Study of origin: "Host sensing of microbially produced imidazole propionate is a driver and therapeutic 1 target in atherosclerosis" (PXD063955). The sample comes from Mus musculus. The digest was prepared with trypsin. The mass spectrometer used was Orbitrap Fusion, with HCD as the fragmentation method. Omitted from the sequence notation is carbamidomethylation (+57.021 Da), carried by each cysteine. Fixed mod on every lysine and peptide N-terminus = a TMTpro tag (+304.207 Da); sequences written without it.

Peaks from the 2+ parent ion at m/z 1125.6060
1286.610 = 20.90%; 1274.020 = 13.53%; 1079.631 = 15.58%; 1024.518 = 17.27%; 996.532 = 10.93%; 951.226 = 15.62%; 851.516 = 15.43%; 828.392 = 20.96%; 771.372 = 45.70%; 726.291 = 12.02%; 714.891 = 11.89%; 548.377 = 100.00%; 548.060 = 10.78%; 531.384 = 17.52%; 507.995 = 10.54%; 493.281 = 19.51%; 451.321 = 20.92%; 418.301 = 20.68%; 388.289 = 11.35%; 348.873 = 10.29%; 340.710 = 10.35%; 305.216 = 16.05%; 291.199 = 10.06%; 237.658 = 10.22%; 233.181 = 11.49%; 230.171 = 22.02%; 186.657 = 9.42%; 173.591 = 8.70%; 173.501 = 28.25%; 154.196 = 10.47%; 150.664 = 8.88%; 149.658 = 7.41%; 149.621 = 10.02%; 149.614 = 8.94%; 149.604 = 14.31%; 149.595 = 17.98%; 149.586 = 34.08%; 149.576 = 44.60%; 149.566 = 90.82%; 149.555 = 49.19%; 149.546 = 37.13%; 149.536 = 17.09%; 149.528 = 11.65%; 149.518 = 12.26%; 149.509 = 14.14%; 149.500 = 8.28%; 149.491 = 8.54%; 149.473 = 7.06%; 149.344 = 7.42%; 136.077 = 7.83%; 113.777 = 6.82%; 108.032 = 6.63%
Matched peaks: imm Y (136.077) | cleaved tag (305.216) | y1 (451.321) | b2 (493.281) | y2 (548.377) | b4 (771.372) | b5 (828.392) | y5 (851.516) | b7 (1024.518) | y7 (1079.631) | b9 (1286.610)
Best hit: GMYDGPVFDLTTTPK, confident, 99%
Calculated monoisotopic mass: 2249.1899 Da | Matched intensity: 30% | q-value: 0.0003